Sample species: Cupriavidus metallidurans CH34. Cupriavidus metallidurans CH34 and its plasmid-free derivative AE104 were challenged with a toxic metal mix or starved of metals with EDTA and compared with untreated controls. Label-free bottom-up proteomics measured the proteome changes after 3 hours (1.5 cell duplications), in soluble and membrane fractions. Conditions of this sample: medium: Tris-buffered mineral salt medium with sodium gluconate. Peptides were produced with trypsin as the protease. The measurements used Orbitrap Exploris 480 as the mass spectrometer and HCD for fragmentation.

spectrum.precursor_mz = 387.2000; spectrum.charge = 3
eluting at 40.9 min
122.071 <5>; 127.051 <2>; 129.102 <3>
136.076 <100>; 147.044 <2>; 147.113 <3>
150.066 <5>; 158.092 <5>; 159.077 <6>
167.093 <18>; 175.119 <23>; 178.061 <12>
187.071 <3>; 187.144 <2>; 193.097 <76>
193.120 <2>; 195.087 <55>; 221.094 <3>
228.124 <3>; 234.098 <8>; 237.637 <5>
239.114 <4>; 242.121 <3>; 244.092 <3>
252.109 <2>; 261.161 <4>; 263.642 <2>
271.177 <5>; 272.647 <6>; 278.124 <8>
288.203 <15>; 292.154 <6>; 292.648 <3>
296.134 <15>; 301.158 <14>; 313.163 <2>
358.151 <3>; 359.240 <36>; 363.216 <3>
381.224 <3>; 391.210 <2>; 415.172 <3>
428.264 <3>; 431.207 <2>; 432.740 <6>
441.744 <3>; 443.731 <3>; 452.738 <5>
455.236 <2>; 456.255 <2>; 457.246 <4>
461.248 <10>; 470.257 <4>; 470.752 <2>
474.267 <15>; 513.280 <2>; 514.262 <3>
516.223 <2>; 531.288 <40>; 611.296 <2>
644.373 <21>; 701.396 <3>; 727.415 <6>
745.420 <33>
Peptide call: GYGHTLGN(+0.98)ALR (confident)
Mods: deamidation on N8
Elemental formula: C50H78N16O16
Monoisotopic mass: 1158.5782 Da
Mass error: -0.0 ppm
Protein: DNA-directed RNA polymerase subunit alpha (rpoA, Q1LI63)
Protein positions: 31-41
Measured neutral mass: 1158.578 Da
Peak assignments: 136.08 is Imm-Y, 158.09 is y(1)-NH3, 159.08 is int. N(+0.98)A-CO, 167.09 is int. GH-CO, 175.12 is y(1), 187.07 is int. N(+0.98)A, 193.10 is a(2), 195.09 is int. GH, 221.09 is b(2), 237.64 is y(4)^2, 239.11 is int. HT, 244.09 is int. GN(+0.98)A, 271.18 is y(2)-NH3, 278.12 is int. GHT-H2O, 288.20 is y(2), 296.13 is int. GHT, 358.15 is int. YGH, 359.24 is y(3), 415.17 is b(4), 432.74 is y(8)-H2O^2, 441.74 is y(8)^2, 456.26 is y(4)-H2O, 461.25 is y(9)-H2O^2, 470.26 is y(9)^2, 474.27 is y(4), 514.26 is y(5)-NH3, 516.22 is b(5), 531.29 is y(5), 611.30 is b(6)-H2O, 644.37 is y(6), 727.42 is y(7)-H2O, 745.42 is y(7)